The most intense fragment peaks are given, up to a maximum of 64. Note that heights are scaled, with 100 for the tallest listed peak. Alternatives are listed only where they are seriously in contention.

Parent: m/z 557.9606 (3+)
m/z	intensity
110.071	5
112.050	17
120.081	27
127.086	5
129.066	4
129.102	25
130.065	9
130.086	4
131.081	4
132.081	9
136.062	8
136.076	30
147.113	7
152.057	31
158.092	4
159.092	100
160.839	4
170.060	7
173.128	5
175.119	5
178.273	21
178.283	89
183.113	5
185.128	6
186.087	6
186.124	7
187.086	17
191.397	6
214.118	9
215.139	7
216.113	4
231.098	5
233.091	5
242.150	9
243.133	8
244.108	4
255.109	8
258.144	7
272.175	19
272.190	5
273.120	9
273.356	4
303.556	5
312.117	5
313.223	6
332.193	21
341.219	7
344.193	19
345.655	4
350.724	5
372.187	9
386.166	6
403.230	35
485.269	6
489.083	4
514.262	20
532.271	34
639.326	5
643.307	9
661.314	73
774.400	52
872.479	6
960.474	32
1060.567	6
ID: GTNVIAGVWLEEAGQK - 0.99
Modifications: none | Precursor error: -1.7 ppm | Explained intensity: 58% | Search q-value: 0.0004 | Organism: Mus musculus | Stretches of unproven order: G1-N3, A6-V8, G14-Q15
Annotated peaks: 129.066 int AG | 129.102 y1-H2O+ | 130.086 y1-NH3+ | 131.081 a2+ | 147.113 y1+ | 158.092 int GQ-CO | 159.092 imm. W | 185.128 int IA | 186.087 int GQ | 186.124 int NV-CO | 214.118 int NV | 215.139 int LE-CO | 242.150 int IAG | 243.133 int LE | 255.109 b3-H2O+ | 258.144 y2-NH3+ | 273.120 b3+ | 332.193 y3+ | 341.219 int VIAG | 344.193 a4+ | 372.187 b4+ | 386.166 int EAGQ | 403.230 y4+ | 485.269 b5+ | 514.262 y5-H2O+ | 532.271 y5+ | 643.307 y6-H2O+ | 661.314 y6+ | 774.400 y7+ | 960.474 y8+

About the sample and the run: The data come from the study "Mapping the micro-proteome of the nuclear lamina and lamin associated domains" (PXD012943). The sample was taken from Mus musculus. Digestion: trypsin. Fragmentation: HCD; instrument: LTQ Orbitrap.